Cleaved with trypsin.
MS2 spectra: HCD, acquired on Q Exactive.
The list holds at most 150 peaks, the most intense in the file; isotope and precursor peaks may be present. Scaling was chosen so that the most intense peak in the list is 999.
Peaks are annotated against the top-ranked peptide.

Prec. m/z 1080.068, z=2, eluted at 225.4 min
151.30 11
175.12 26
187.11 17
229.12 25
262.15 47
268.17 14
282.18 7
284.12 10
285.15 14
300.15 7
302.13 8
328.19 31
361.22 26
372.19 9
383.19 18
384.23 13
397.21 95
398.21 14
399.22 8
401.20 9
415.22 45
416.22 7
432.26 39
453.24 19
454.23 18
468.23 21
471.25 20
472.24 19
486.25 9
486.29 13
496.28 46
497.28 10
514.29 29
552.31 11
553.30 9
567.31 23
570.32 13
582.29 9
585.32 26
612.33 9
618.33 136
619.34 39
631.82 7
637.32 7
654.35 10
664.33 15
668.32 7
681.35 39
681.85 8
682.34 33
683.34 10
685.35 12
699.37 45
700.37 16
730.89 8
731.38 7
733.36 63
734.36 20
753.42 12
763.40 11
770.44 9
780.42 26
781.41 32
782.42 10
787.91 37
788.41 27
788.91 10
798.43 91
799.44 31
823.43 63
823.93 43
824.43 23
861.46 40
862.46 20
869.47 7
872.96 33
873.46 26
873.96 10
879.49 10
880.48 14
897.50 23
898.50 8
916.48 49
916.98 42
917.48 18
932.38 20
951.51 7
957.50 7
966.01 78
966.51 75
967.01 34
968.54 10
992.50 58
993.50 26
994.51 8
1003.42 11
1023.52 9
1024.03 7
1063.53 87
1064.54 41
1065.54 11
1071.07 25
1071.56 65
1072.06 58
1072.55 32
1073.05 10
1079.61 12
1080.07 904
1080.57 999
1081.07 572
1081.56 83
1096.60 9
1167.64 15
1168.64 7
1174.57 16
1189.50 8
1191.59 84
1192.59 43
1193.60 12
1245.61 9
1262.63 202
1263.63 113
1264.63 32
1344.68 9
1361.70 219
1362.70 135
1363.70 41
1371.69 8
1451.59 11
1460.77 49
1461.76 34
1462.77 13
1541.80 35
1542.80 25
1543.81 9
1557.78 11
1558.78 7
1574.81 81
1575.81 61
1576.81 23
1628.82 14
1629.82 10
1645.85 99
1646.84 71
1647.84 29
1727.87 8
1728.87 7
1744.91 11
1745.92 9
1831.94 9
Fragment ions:
175.12 → y1
187.11 → internal-VS
229.12 → b2
284.12 → internal-DVS-18
285.15 → internal-VAN
302.13 → internal-DVS
328.19 → b3
372.19 → internal-SVAN
384.23 → internal-VANV
397.21 → b4-18
398.21 → b4-18 isotope
401.20 → internal-DVSV
415.22 → b4
416.22 → b4 isotope
486.29 → a5
496.28 → b5-18
497.28 → b5-18 isotope
514.29 → b5
567.31 → b6-18
585.32 → b6
631.82 → y11^2+
681.35 → y12^2+
681.85 → y12^2+ isotope
682.34 → b7-17
683.34 → b7-17 isotope
699.37 → b7
700.37 → b7 isotope
730.89 → y13^2+
731.38 → y13^2+ isotope
733.36 → y6
734.36 → y6 isotope
770.44 → a8
780.42 → b8-18
781.41 → b8-17
782.42 → b8-17 isotope
787.91 → y14^2+
788.41 → y14^2+ isotope
788.91 → y14^2+ 2nd isotope
798.43 → b8
799.44 → b8 isotope
823.43 → y15^2+
823.93 → y15^2+ isotope
824.43 → y15^2+ 2nd isotope
861.46 → y7
862.46 → y7 isotope
872.96 → y16^2+
873.46 → y16^2+ isotope
873.96 → y16^2+ 2nd isotope
879.49 → b9-18
880.48 → b9-17
897.50 → b9
898.50 → b9 isotope
916.48 → y17^2+
916.98 → y17^2+ isotope
917.48 → y17^2+ 2nd isotope
951.51 → b10-17
957.50 → b18^2+
966.01 → y18^2+
966.51 → y18^2+ isotope
967.01 → y18^2+ 2nd isotope
968.54 → b10
992.50 → y8
993.50 → y8 isotope
994.51 → y8 2nd isotope
1023.52 → y19^2+
1024.03 → y19^2+ isotope
1063.53 → y9
1064.54 → y9 isotope
1065.54 → y9 2nd isotope
1071.07 → parent-18^2+
1071.56 → parent-17^2+
1072.06 → parent-17^2+ isotope
1072.55 → parent-17^2+ 2nd isotope
1073.05 → parent-17^2+ 3rd isotope
1080.07 → parent^2+
1080.57 → parent^2+ isotope
1081.07 → parent^2+ 2nd isotope
1081.56 → parent^2+ 3rd isotope
1096.60 → b11
1167.64 → b12
1168.64 → b12 isotope
1174.57 → y10-17
1191.59 → y10
1192.59 → y10 isotope
1193.60 → y10 2nd isotope
1245.61 → y11-17
1262.63 → y11
1263.63 → y11 isotope
1264.63 → y11 2nd isotope
1344.68 → y12-17
1361.70 → y12
1362.70 → y12 isotope
1363.70 → y12 2nd isotope
1460.77 → y13
1461.76 → y13 isotope
1462.77 → y13 2nd isotope
1557.78 → y14-17
1558.78 → y14-17 isotope
1574.81 → y14
1575.81 → y14 isotope
1576.81 → y14 2nd isotope
1628.82 → y15-17
1629.82 → y15-17 isotope
1645.85 → y15
1646.84 → y15 isotope
1647.84 → y15 2nd isotope
1727.87 → y16-17
1728.87 → y16-17 isotope
1744.91 → y16
1745.92 → y16 isotope
1831.94 → y17
Best match: LDVSVANVVAQAMKEWATAR - secure, 99%
PTMs: none
Elemental formula: C94H155N27O29S
Matched intensity: 89%
Bonds covered: 16 of 19
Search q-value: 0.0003
Observed mass: 2158.121 Da
Stretches of unproven order: E15-T18